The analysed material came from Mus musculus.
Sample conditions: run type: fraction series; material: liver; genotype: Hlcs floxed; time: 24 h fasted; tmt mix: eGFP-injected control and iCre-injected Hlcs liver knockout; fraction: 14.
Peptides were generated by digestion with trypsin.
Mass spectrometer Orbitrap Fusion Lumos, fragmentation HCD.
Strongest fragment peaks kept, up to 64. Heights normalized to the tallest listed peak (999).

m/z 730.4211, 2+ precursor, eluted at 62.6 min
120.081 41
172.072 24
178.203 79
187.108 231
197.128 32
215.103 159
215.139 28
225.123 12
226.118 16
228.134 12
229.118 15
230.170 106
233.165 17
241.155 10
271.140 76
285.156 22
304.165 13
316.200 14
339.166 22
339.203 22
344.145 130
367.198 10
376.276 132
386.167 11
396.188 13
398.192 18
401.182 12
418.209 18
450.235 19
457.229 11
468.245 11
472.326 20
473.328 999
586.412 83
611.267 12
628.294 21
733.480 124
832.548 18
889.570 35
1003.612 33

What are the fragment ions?
473.328 y2; 187.108 a2; 215.103 b2; 376.276 y1; 344.145 b3; 733.480 y4; 230.170 whole tag; 586.412 y3; 271.140 NGV internal; 120.081 immonium F; 889.570 y6; 1003.612 y7; 172.072 NG internal; 285.156 ING internal; 628.294 b6; 832.548 y5; 418.209 NGVF internal; 229.118 VE internal; 304.165 GVF internal; 228.134 IN internal; 611.267 b6-NH3; 457.229 b4

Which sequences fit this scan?
  DVEINGVFIPK[+229.1629]: 0.99

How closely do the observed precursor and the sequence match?
Theoretical m/z = 730.4215, thus error = -0.6 ppm.

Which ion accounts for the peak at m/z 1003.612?
That peak, m/z 1003.612, is y7: the last 7 residues (NGVFIPK), charge 1+.

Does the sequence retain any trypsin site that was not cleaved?
None present.